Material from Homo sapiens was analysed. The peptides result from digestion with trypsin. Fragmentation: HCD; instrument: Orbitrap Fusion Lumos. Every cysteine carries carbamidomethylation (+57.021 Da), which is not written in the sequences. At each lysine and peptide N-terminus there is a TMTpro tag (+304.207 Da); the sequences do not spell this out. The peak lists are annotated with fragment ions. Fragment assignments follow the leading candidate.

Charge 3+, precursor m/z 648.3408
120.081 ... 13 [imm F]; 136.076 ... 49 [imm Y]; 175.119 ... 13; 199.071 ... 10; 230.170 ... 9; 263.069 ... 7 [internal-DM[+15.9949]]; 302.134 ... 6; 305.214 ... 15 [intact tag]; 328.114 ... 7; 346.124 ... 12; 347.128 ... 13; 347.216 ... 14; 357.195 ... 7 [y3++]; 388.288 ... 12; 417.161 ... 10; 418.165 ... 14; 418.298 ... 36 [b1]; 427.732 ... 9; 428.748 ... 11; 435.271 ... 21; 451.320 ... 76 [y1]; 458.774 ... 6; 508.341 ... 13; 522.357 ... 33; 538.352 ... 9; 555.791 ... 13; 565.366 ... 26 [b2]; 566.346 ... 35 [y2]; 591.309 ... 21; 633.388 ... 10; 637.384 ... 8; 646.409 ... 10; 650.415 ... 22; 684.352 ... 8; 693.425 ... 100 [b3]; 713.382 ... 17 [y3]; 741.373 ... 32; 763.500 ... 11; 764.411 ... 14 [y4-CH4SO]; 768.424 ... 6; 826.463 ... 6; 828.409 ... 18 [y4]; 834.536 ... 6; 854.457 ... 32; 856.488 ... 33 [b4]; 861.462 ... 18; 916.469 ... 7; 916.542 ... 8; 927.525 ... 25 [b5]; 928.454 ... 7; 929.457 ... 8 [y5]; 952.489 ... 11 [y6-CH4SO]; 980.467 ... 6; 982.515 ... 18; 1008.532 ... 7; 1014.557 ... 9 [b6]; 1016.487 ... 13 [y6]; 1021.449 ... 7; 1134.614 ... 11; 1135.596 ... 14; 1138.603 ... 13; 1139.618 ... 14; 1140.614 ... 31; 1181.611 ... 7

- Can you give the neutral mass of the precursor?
  By the relation M = (m/z − 1.00728) × 3, M is 1942.001 Da.

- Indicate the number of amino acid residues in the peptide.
  Number of residues: 11.

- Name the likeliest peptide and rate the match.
  #1 LFQYASTDM[+15.9949]DK, 99%

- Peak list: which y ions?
  y1, y2, y3, y4, y5 and y6.

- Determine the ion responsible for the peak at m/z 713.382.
  m/z 713.382 corresponds to y3, i.e. the last 3 residues (MDK), charge 1+.

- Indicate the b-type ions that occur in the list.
  b1, b2, b3, b4, b5 and b6.

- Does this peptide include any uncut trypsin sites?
  Count: 0.